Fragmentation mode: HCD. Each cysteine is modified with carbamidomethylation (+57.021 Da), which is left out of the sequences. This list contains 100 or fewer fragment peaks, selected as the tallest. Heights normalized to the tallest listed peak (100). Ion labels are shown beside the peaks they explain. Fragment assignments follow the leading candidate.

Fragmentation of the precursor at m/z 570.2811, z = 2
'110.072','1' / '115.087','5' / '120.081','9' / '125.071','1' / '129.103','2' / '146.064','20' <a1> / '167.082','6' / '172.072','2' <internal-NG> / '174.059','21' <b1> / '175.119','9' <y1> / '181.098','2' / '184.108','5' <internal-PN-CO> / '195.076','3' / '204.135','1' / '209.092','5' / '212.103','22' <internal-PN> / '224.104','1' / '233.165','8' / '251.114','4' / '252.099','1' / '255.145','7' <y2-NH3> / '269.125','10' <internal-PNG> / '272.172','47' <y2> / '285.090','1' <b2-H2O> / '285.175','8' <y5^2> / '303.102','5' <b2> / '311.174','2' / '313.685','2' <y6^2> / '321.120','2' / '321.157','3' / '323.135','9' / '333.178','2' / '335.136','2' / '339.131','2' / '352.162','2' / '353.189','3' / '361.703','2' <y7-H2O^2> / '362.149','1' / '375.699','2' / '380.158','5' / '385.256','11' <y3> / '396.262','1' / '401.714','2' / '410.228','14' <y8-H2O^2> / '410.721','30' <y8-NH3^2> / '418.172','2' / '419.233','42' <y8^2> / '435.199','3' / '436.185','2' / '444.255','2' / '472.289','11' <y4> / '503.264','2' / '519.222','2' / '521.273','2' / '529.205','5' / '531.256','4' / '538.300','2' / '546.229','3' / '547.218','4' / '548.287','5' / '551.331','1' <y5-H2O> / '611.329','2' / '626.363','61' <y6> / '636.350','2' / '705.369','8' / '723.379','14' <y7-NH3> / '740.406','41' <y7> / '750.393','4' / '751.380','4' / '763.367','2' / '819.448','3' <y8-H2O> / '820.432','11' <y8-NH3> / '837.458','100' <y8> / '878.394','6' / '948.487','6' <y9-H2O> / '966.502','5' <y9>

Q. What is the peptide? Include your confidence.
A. [Acetyl]-MEPNGPSLPR [99%]

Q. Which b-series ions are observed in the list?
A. b1 and b2.

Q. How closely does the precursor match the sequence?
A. m/z calculated: 570.2793. Resulting error: +3.1 ppm.

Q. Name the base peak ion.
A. The peak at m/z 837.458 comes from y8, that is, the last 8 residues (PNGPSLPR), charge 1+.

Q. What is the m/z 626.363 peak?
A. The ion observed at m/z 626.363 is y6. It represents the last 6 residues (GPSLPR), charge 1+.